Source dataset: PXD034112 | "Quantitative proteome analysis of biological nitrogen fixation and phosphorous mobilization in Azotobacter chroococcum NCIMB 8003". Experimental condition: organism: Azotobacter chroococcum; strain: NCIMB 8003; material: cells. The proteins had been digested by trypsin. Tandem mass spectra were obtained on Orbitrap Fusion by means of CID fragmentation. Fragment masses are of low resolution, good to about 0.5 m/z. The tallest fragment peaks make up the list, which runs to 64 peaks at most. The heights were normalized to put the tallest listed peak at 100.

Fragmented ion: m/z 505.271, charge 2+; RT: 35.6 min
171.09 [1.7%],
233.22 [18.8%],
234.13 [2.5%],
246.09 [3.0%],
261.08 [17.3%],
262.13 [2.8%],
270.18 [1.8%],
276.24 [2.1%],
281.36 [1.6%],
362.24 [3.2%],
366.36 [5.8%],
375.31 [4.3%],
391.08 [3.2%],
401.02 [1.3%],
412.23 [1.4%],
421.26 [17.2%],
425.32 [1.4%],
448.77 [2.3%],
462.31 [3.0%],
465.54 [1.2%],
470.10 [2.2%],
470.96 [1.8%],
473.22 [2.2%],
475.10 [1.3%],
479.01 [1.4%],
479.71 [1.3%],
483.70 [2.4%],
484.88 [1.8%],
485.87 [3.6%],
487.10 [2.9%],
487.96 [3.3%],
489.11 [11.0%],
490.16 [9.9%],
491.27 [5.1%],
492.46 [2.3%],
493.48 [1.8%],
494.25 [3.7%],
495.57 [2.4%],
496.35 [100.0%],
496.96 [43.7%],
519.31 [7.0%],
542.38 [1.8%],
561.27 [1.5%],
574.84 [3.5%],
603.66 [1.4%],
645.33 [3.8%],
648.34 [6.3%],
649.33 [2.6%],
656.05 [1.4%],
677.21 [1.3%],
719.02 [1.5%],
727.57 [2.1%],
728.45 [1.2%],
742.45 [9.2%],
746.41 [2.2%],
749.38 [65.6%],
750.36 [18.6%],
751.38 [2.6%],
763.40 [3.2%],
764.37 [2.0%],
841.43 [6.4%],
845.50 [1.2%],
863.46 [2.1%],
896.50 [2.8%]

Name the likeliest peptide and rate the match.
LFTEGSEVK
Certainty: high

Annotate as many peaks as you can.
233.22: a2
261.08: b2
362.24: b3
448.77: y8++
462.31: y4
473.22: b4-H2O
491.27: b4
492.46: b4 isotope
496.35: prec-H2O++
519.31: y5
648.34: y6
649.33: y6 isotope
746.41: b7-H2O
749.38: y7
750.36: y7 isotope
863.46: b8
896.50: y8

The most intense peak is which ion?
m/z 496.35 is due to prec-H2O++, that is, the whole peptide after loss of water.